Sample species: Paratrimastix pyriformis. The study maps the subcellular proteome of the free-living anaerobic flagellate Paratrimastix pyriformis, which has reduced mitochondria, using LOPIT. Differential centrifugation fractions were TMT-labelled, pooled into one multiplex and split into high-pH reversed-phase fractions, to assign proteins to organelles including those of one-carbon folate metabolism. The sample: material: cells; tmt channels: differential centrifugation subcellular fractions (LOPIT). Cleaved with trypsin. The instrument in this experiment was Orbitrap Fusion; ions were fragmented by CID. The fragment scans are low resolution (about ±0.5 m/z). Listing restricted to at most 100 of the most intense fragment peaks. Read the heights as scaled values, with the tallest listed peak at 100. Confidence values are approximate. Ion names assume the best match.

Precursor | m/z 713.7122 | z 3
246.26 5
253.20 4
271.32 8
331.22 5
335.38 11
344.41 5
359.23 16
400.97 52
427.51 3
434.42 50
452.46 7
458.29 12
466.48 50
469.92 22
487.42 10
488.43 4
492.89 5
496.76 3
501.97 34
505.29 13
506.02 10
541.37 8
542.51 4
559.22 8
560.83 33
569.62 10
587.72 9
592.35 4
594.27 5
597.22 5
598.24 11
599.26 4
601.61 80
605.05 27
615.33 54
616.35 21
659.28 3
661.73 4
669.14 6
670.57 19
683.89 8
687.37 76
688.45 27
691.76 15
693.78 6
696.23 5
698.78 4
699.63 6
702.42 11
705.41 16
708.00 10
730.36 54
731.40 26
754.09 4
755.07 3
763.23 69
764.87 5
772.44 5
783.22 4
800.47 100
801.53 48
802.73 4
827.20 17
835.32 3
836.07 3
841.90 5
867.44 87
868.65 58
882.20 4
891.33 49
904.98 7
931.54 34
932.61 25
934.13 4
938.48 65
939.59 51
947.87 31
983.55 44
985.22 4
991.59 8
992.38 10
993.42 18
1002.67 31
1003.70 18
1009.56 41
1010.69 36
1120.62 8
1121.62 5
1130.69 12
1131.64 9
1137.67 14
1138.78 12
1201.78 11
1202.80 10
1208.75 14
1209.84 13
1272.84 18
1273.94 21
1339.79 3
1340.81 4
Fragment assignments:
y2	246.26
a1	331.22
y3 or b1	359.23
y7^2	434.42
b2	458.29
y8^2	469.92
y4	487.42
y4+i	488.43
y9^2	505.29
b3-H2O	541.37
b3-H2O+i	542.51
b3	559.22
y10^2	569.62
b9-H2O^2	592.35
y5-NH3	598.24
y5-NH3+i	599.26
b9^2	601.61
y11^2	605.05
y5	615.33
y5+i	616.35
y12^2	670.57
b4	687.37
b4+i	688.45
b11^2	705.41
p-H2O^3	708.00
y6	730.36
y6+i	731.40
b12^2	763.23
a5	772.44
b5	800.47
b5+i	801.53
b13^2	827.20
y7	867.44
y16^2 or b14^2	891.33
b6	931.54
b6+i	932.61
y8	938.48
b15^2	947.87
b7	1002.67
b7+i	1003.70
y9	1009.56
b8	1130.69
b8+i	1131.64
y10	1137.67
y10+i	1138.78
b9	1201.78
b9+i	1202.80
y11	1208.75
y11+i	1209.84
y12	1339.79
Call: (+229.16)-EVTQLMAQAAHDQQLAR, 0.99
Mods: a TMT 6/10/11-plex tag on the N-terminus
Molecular formula: C87[13C]4H152N27[15N]O29S
Explained intensity: 67%
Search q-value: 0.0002
From protein: E3 ubiquitin-protein ligase HECTD1 (PAPYR_9172, A0ABQ8UEP8)
Position in protein: 298-314
Species: Paratrimastix pyriformis
Precursor neutral mass: 2138.115 Da
Order taken from the database: E1-V2, Q14-L15, A16-R17